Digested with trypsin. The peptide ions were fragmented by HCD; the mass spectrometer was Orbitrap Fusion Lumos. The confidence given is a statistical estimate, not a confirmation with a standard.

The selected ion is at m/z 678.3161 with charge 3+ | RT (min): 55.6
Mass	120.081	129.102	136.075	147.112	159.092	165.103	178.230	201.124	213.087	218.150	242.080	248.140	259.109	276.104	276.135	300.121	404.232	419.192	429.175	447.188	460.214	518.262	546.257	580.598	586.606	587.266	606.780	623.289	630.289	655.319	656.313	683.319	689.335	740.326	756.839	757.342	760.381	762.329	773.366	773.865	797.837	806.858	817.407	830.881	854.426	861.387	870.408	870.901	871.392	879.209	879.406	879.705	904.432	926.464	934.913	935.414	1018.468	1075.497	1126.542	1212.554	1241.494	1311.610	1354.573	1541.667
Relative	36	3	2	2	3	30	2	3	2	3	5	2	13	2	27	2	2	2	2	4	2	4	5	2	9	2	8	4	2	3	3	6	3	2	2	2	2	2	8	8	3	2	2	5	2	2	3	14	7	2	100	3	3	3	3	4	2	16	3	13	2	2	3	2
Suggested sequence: FQPDSFVHGNSGAGNNWAK, very strong
Modifications: none | Molecular formula: C90H125N27O28 | Backbone bonds with an ion: 15 of 18 | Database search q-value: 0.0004 | Measured neutral mass: 2031.926 Da | Peptide ends: one end was not made by the enzyme | Order taken from the database: F1-Q2, S5-F6, G14-N15
Assignments:
879.406  y17²⁺
120.081  Imm-F
276.135  b2
1075.497  y11
870.901  y17-NH3²⁺
259.109  b2-NH3
1212.554  y12
586.606  y17³⁺
773.865  y15²⁺ isotope
773.366  y15²⁺
606.780  y12²⁺
683.319  int. PDSFVH
830.881  y16²⁺
546.257  int. PDSFV
935.414  b18-NH3²⁺
518.262  y4
447.188  int. PDSF
689.335  y6
934.913  b18-H2O²⁺
218.150  y2
201.124  y2-NH3
870.408  y17-H2O²⁺
656.313  y13²⁺
129.102  y1-H2O
159.092  Imm-W
904.432  y9
817.407  y8
1018.468  y10
213.087  int. PD
1311.610  y13
147.112  y1
760.381  y7
248.140  a2
404.232  y3
806.858  b16-NH3²⁺
300.121  int. PDS